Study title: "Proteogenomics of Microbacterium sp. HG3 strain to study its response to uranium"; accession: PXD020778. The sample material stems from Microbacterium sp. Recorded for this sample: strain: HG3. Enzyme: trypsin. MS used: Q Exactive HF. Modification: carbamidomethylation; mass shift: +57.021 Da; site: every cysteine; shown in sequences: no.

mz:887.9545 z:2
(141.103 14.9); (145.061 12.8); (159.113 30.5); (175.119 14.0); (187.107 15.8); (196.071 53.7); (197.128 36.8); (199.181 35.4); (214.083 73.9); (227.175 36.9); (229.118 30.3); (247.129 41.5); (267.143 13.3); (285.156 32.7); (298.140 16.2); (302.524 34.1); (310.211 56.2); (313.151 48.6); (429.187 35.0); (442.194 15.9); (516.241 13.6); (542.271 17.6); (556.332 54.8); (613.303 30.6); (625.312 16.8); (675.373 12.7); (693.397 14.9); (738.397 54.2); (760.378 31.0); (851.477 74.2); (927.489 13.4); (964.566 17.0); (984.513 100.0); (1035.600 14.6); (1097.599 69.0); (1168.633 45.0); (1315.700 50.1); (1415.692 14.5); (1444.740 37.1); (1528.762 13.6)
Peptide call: GSSVEFALGFSHPVLID [99%]
Molecular formula: C82H123N19O25
Calculated monoisotopic mass: 1773.8938 Da
Termini: one end was not made by the enzyme
Order not fixed by the main ion series: G1-S2, S3-V4, F10-S11, P13-V14, I16-D17
Peak assignments:
984.51 → y9
214.08 → b3-H2O
1097.60 → y10
310.21 → internal PVL
556.33 → y5
1315.70 → y12
313.15 → b4-H2O
1168.63 → y11
247.13 → y2
1444.74 → y13
227.18 → internal LI
197.13 → internal PV
199.18 → internal LI-CO
429.19 → internal GFSH
159.11 → internal SV-CO
229.12 → y2-H2O
442.19 → b5-H2O
187.11 → internal SV
693.40 → y6
1415.69 → b14
1528.76 → b15
927.49 → y8
145.06 → b2